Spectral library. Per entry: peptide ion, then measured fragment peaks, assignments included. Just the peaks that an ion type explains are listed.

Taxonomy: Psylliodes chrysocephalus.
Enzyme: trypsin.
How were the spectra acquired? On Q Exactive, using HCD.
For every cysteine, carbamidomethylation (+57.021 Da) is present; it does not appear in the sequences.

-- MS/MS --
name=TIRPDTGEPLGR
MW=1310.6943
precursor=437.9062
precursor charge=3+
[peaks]
442.277; 1.000 [y4+] | 221.642; 0.665 [y4++] | 187.144; 0.352 [a2+] | 741.388; 0.309 [b7+] | 102.055; 0.288 [E immonium] | 175.119; 0.232 [y1+] | 345.224; 0.216 [y3+] | 549.287; 0.202 [y10++]
870.432; 0.148 [b8+] | 232.141; 0.144 [y2+] | 583.323; 0.142 [b5+] | 842.438; 0.096 [a8+]
Match probability: 0.99

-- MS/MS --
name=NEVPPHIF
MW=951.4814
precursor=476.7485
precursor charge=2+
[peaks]
244.093; 1.000 [b2+] | 610.335; 0.915 [y5+] | 216.098; 0.550 [a2+] | 86.097; 0.380 [L/I immonium] | 343.161; 0.291 [b3+] | 305.671; 0.263 [y5++] | 226.082; 0.254 [b2-H2O+] | 72.081; 0.254 [V immonium]
120.081; 0.251 [F immonium] | 416.229; 0.211 [y3+] | 87.056; 0.200 [a1+] | 251.150; 0.200 [internal HI] | 445.256; 0.154 [internal PPHI] | 513.282; 0.151 [y4+] | 235.120; 0.150 [internal PH] | 223.156; 0.144 [internal HI-CO]
110.072; 0.143 [H immonium] | 102.055; 0.115 [E immonium] | 70.066; 0.102 [P immonium] | 332.171; 0.101 [internal PPH] | 709.404; 0.072 [y6+] | 326.134; 0.064 [b3-NH3+]
Match probability: 0.95